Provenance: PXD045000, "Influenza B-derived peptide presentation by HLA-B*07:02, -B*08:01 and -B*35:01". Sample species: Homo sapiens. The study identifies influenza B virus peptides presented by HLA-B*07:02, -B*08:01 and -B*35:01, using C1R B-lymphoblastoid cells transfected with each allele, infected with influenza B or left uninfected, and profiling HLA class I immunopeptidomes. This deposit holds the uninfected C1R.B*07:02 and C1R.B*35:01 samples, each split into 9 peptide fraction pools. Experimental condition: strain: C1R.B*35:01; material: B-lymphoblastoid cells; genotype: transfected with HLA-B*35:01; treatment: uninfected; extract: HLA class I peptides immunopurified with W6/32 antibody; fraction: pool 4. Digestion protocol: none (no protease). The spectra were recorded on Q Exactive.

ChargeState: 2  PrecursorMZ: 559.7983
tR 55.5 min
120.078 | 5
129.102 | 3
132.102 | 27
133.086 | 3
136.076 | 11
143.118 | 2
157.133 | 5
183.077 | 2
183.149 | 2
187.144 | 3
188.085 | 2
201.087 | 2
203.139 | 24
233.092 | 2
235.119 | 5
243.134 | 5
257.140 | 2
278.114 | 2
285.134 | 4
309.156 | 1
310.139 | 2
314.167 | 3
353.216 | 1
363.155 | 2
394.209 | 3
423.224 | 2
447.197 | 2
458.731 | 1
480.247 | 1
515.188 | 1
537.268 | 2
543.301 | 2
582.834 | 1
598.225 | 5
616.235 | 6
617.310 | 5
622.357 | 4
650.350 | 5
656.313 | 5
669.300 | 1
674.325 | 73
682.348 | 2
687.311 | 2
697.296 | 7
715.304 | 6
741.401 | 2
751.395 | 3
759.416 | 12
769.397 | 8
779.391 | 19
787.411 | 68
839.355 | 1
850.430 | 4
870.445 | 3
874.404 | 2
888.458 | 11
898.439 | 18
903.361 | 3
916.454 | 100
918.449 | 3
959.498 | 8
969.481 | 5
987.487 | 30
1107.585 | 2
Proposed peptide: HPPDLGGLEAL
Assignment confidence: likely
Not ruled out: HPDPLGGLEAL (unlikely)
Measured neutral mass: 1117.582 Da
Assignments (top candidate): 916.454 (b9), 674.325 (b7), 787.411 (b8), 987.487 (b10), 132.102 (y1), 203.139 (y2), 898.439 (b9-H2O), 759.416 (a8), 888.458 (a9), 959.498 (a10), 769.397 (b8-H2O), 969.481 (b10-H2O), 617.310 (b6), 243.134 (internal LE), 235.119 (b2), 656.313 (b7-H2O), 394.209 (b8^2), 537.268 (internal PPDLGG), 447.197 (b4), 423.224 (internal PPDL), 201.087 (internal EA), 310.139 (internal PPD), 183.077 (internal EA-H2O), 309.156 (b6^2), 458.731 (b9^2), 480.247 (internal PPDLG)